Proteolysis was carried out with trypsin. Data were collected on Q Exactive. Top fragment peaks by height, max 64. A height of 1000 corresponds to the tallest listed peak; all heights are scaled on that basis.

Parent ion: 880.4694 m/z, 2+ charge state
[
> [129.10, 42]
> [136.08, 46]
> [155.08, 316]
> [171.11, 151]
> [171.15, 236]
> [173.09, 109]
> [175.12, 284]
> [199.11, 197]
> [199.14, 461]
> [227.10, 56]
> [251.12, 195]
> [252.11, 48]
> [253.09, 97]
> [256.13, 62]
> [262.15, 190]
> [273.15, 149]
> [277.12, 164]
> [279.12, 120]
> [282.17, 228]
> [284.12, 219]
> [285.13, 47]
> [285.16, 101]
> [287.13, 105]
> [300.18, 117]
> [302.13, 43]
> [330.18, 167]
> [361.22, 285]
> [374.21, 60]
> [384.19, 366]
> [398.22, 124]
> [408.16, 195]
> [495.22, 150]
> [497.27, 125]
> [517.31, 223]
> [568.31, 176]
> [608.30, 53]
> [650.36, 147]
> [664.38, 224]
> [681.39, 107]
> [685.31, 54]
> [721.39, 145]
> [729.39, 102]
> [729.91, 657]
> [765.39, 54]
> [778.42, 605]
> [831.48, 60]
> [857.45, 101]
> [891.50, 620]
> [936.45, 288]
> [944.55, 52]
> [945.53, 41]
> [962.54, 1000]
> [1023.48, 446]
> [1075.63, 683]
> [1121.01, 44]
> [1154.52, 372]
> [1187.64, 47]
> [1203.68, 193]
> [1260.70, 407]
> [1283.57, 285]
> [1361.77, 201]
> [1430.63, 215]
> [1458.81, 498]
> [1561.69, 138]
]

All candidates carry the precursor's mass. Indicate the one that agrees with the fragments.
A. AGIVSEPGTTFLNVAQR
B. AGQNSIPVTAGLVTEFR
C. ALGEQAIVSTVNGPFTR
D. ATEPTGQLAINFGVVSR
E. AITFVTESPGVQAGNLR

Chosen: D (ATEPTGQLAINFGVVSR).

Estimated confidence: 0.99
Fragment ions:
- b2-H2O, 155.08
- internal PT-CO, 171.11
- internal VV-CO, 171.15
- b2, 173.09
- y1, 175.12
- internal PT, 199.11
- internal VV, 199.14
- internal EP, 227.10
- internal PTG, 256.13
- y2, 262.15
- b3-H2O, 284.12
- internal TGQ, 287.13
- b3, 302.13
- y3, 361.22
- internal PTGQ, 384.19
- internal PTGQL, 497.27
- y5, 517.31
- internal PTGQLA, 568.31
- y6, 664.38
- b7, 685.31
- y14-NH3 2+, 721.39
- y14 2+, 729.91
- y7, 778.42
- y8, 891.50
- y9, 962.54
- y10, 1075.63
- y11, 1203.68
- y12, 1260.70
- y13, 1361.77
- y14, 1458.81
Another precursor seems to contribute: IFHNTGPDNDSDHNELVVDVLMR (3+, m/z 879.75): b3 398.22, y7 831.48, y8 944.55, y10 1187.64